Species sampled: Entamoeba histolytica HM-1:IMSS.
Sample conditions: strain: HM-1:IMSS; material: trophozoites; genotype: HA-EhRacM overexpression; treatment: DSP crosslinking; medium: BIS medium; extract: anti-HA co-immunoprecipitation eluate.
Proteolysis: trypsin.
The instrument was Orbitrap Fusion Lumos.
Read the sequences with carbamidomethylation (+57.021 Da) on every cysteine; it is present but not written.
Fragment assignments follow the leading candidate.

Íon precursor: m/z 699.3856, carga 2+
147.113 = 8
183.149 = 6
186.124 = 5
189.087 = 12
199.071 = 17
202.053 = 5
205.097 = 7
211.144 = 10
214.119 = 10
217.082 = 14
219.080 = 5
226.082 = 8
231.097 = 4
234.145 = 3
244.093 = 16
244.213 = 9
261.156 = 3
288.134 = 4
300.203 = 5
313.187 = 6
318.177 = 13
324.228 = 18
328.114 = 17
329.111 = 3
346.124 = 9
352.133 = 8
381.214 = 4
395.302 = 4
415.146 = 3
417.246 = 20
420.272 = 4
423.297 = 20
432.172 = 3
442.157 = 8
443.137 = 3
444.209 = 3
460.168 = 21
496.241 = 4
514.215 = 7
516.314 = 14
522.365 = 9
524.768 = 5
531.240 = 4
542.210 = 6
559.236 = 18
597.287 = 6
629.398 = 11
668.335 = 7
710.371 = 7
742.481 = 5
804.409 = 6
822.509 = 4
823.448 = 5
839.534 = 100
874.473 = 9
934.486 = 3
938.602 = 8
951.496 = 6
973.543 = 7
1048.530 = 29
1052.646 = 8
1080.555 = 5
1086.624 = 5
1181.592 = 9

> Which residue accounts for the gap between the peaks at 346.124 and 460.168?
Gap of 114.044 observed, consistent with residue mass 114.043 for asparagine (N).

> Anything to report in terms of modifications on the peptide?
No reportable modification.

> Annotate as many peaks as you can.
147.11 = y1, 261.16 = y2, 318.18 = y3, 417.25 = y4, 516.31 = y5, 629.40 = y6, 742.48 = y7, 839.53 = y8, 420.27 = y8++, 938.60 = y9, 1052.65 = y10, 217.08 = b2, 346.12 = b3, 460.17 = b4, 559.24 = b5, 822.51 = y8-NH3, 199.07 = b2-H2O, 328.11 = b3-H2O, 442.16 = b4-H2O, 443.14 = b4-NH3, 542.21 = b5-NH3, 189.09 = a2, 432.17 = a4, 531.24 = a5, 183.15 = int(PI-CO), 186.12 = int(NV-CO), 211.14 = int(PI), 214.12 = int(NV), 226.08 = int(EN-H2O), 231.10 = int(TE), 244.09 = int(EN), 324.23 = int(PII), 423.30 = int(VPII), 444.21 = int(TENV), 522.37 = int(PIIVV)

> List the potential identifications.
- DTENVPIIVVGNK | very high
Probably mixed in: AM[Oxidation]TEQILTDFSK/2 at m/z 700.34, with 219.08 = b2, 234.15 = y2, 381.21 = y3, 496.24 = y4, 597.29 = y5, 710.37 = y6, 1080.56 = y9